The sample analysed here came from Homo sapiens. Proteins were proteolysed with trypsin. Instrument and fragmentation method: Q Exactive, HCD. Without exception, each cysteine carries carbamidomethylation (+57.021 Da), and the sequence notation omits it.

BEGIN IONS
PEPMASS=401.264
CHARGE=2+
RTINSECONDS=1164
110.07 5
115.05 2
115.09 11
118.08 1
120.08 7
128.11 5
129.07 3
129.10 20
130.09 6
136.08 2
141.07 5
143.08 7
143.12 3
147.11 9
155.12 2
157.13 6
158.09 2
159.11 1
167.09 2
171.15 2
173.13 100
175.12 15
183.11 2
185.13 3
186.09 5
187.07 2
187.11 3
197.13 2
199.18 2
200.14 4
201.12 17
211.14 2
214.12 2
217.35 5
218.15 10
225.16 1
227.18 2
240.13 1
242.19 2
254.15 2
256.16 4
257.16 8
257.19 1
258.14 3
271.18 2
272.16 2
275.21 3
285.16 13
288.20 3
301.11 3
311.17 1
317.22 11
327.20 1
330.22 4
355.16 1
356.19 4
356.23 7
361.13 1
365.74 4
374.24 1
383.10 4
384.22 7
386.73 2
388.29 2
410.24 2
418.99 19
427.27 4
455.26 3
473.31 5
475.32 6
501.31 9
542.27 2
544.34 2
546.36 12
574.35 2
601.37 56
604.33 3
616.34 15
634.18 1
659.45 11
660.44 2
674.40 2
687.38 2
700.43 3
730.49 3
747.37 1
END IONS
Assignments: 147.11 [y1 +K], 275.21 [y2 +K], 388.29 [y3 +L], 475.32 [y4 +S], 546.36 [y5 +A], 659.45 [y6 +L], 330.22 [y6++], 730.49 [y7 +A], 365.74 [y7++], 143.08 [b2 +AA], 256.16 [b3 +L], 327.20 [b4 +A], 129.10 [y1-H2O], 130.09 [y1-NH3], 115.09 [a2]
Best match: AALASLKK, firm
Modified residues: none
Calculated mass: 800.5120 Da
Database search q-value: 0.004
From protein: Serine palmitoyltransferase 1 (SPTLC1, O15269)
Termini: one end was not made by the enzyme
Order taken from the database: none